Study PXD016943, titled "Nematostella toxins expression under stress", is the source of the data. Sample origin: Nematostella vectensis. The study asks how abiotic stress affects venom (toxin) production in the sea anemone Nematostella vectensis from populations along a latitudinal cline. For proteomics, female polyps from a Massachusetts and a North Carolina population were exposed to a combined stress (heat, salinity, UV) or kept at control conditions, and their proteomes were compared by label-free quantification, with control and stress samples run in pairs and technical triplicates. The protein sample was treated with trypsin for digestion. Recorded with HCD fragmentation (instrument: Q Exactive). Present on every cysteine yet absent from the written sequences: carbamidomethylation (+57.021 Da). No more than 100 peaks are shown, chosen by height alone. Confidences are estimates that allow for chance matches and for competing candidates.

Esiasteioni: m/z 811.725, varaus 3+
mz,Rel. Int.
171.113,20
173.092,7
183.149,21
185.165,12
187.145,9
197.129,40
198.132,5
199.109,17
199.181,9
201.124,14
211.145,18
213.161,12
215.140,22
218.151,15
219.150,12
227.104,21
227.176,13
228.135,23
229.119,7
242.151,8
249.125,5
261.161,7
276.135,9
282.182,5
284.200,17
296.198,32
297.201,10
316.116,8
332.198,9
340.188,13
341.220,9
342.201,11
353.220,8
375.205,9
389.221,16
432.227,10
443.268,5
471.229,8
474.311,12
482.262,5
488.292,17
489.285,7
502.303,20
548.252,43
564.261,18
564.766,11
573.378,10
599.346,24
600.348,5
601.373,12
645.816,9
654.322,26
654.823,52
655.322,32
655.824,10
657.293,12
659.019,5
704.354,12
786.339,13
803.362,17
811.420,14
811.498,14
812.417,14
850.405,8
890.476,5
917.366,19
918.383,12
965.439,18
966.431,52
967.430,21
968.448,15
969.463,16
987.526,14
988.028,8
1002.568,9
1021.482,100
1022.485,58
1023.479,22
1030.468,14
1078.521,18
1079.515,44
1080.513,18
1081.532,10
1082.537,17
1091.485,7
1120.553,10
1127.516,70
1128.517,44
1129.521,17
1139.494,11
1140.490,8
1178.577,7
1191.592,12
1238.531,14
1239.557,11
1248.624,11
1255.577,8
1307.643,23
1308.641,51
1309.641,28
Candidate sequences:
#1 AEDMKDIYIVQPLMETDMYK (confident, 99%)
Mods: none
Explained intensity: 25%
Bonds covered: 10 of 19
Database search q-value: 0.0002
Source protein: Mitogen-activated protein kinase (NEMVEDRAFT_v1g116697, A7SFQ0)
Protein's organism: Nematostella vectensis
Neutral mass: 2432.153 Da
Order not fixed by the main ion series: A1-D3, M4-I7, T16-K20
Fragment assignments: 173.092 [a2], 316.116 [b3], 341.220 [internal IVQ], 471.229 [internal PLME], 564.261 [y9(2+)], 564.766 [y9(2+) iso1], 657.293 [y5], 786.339 [y6], 803.362 [b7], 917.366 [y7], 966.431 [b8], 967.430 [b8 iso1], 1030.468 [y8], 1079.515 [b9], 1080.513 [b9 iso1], 1127.516 [y9], 1128.517 [y9 iso1], 1129.521 [y9 iso2], 1178.577 [b10], 1238.531 [y10-NH3], 1255.577 [y10]